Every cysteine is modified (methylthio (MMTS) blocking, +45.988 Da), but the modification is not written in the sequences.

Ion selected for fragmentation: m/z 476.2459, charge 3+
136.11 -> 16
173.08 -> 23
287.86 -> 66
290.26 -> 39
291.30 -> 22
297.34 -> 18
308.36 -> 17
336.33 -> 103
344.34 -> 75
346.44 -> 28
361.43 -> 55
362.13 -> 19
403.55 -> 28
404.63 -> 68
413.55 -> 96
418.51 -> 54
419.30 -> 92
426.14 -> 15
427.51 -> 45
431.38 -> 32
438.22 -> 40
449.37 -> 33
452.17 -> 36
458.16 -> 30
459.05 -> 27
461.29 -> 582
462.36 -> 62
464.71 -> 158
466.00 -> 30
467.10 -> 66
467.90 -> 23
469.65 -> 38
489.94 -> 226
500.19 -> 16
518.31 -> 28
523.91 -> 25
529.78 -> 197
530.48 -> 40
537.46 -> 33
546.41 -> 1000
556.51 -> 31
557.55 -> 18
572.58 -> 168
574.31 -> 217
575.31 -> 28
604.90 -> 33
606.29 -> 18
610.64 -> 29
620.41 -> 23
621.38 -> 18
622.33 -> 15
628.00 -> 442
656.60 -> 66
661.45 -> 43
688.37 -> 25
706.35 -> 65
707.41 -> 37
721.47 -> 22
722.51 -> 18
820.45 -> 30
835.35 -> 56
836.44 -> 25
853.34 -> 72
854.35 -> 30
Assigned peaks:
mz,ion
136.11,Imm-Y
173.08,b2+
336.33,b3+
461.29,y4+
462.36,y4+ isotope
489.94,y8++
546.41,y9++
574.31,y5+
575.31,y5+ isotope
628.00,y10++
688.37,b6-H2O+
706.35,b6+
707.41,b6+ isotope
721.47,y6+
853.34,b7+
854.35,b7+ isotope
Peptide call: DGYLKEFLDQAK
Estimated confidence: 99%
PTMs: none
Monoisotopic mass: 1425.7140 Da
Mass error: +1.3 ppm
Share of listed intensity explained: 58%
Source protein: Ubiquitin carboxyl-terminal hydrolase (BEMITA_LOCUS9806, A0A9P0C5Y3)
Protein's organism: Bemisia tabaci
Measured neutral mass: 1425.716 Da

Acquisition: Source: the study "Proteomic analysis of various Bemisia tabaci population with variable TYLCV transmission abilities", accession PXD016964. The sample was prepared from Bemisia tabaci. Enzyme: trypsin. Instrument = LTQ Orbitrap Velos. Fragment masses are of low resolution, good to about 0.5 m/z.